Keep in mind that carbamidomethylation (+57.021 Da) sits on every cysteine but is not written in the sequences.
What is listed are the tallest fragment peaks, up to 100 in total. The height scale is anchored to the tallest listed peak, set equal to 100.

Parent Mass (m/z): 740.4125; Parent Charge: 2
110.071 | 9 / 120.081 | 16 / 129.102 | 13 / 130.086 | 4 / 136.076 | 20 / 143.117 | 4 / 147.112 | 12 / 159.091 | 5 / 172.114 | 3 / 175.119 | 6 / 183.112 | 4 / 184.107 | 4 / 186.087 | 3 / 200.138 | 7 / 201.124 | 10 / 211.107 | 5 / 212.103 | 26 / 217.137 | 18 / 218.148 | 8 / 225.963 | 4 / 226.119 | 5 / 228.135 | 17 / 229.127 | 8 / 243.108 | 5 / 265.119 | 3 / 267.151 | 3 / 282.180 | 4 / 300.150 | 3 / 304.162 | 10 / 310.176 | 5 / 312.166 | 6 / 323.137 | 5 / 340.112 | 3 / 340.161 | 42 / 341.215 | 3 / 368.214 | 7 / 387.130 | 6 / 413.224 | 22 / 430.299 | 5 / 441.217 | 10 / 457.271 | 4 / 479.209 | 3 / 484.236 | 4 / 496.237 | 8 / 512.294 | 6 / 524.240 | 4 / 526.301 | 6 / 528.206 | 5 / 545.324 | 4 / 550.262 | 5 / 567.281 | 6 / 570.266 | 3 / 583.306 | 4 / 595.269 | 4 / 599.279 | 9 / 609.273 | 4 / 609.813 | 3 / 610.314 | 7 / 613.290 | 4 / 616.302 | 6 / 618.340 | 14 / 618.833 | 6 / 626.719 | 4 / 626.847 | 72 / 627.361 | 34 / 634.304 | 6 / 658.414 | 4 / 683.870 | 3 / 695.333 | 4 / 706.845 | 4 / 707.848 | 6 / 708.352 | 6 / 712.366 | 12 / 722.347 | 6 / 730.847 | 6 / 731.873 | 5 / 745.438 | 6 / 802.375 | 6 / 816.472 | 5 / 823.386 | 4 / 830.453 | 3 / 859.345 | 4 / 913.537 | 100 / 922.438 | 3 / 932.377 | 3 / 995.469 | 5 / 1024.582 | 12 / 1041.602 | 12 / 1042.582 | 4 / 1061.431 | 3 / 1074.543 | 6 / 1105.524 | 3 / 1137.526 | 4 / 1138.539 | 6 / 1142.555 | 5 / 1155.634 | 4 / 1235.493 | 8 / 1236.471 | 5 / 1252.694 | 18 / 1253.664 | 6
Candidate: LNPNQPASLDVLAK
Est. probability: 0.99
Alternative assignments: none in contention
Chemical formula: C65H110N18O21; Precursor error: +0.8 ppm; Share of listed intensity explained: 46%; Cleavages seen: 12 of 13; Order not shown by the fragments: V11-L12
Identified fragments: y1-H2O at 129.10, y1-NH3 at 130.09, y1 at 147.11, a2 at 200.14, y2-NH3 at 201.12, b2-NH3 at 211.11, y2 at 218.15, b2 at 228.14, int(PNQ) at 340.16, y4 at 430.30, y9++ at 457.27, int(PASLD) at 484.24, y10-H2O++ at 512.29, y5 at 545.32, b5-NH3 at 550.26, b5 at 567.28, int(PASLDV) at 583.31, y12-NH3++ at 618.34, y12++ at 626.85, y6 at 658.41, y13++ at 683.87, y7 at 745.44, y8 at 816.47, y9 at 913.54, y10-NH3 at 1024.58, y10 at 1041.60, y11 at 1155.63, y12 at 1252.69

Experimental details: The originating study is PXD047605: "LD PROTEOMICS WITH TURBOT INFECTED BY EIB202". The sample was prepared from Scophthalmus maximus. Experimental condition: material: liver lipid droplets; time: 48 hours post-injection; treatment: PBS injection (control). Peptides were generated by digestion with trypsin. MS instrument: Q Exactive HF | fragmentation: HCD.